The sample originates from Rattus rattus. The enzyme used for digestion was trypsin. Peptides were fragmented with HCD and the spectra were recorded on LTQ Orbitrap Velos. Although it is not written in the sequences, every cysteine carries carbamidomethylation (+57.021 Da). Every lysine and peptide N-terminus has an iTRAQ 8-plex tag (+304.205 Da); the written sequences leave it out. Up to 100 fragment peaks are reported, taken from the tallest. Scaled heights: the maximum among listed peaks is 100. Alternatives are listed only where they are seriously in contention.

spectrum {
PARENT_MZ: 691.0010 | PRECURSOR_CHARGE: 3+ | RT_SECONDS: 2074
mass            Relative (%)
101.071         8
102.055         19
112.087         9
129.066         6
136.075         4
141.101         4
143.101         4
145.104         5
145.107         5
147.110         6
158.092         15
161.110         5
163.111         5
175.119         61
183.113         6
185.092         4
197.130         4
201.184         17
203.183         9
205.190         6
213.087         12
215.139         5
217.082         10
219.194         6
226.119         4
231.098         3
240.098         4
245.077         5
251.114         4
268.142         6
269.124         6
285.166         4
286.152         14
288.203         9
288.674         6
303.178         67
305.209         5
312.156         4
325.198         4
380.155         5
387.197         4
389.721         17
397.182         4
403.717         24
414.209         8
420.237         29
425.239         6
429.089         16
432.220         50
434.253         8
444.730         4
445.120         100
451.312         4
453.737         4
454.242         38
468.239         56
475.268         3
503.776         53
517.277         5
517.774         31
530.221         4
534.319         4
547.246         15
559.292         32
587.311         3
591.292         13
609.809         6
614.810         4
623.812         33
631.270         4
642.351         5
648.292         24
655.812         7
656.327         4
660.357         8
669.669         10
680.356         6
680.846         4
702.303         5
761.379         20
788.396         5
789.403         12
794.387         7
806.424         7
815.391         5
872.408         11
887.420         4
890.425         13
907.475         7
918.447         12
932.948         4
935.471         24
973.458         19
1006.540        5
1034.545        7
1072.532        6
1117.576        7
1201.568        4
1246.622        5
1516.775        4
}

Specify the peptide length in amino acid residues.
Peptide length = 14 residues.

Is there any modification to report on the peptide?
Yes, oxidation on M7.

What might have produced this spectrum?
DRTEEVM(ox)ELTDEQR (confidence 0.99)

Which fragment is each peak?
y1 175.12, y2 303.18, y3 432.22, y4 547.25, y5 648.29, y6 761.38, y7 890.43, b1 420.24, b2++ 288.67, b4 806.42, b4++ 403.72, b5 935.47, b5++ 468.24, b6 1034.55, b6++ 517.77, b7++ 591.29, b8++ 655.81, y1-NH3 158.09, y2-H2O 285.17, y2-NH3 286.15, y3-H2O 414.21, y4-NH3 530.22, y5-NH3 631.27, y7-H2O 872.41, y8-CH4SO 973.46, y9-CH4SO 1072.53, y10-CH4SO 1201.57, b3-NH3 660.36, b4-NH3 789.40, b5-NH3 918.45, b7-CH4SO 1117.58, b8-CH4SO 1246.62, a5 907.48, a6 1006.54, precursor-CH4SO+++ 669.67, internal LT-H2O 197.13, internal TE-H2O 213.09, internal LT 215.14, internal TD 217.08, internal TE 231.10, internal DE 245.08, internal RTE 387.20, imm(Q) 101.07, imm(E) 102.06, imm(R-NH3) 112.09, whole tag 305.21

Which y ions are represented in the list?
y1, y2, y3, y4, y5, y6 and y7.

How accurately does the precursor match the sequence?
The theoretical value, m/z 691.0020, yields a relative error of -1.5 ppm.

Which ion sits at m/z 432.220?
The peak at m/z 432.220 is the ion y3, which here means the last 3 residues (EQR), charge 1+.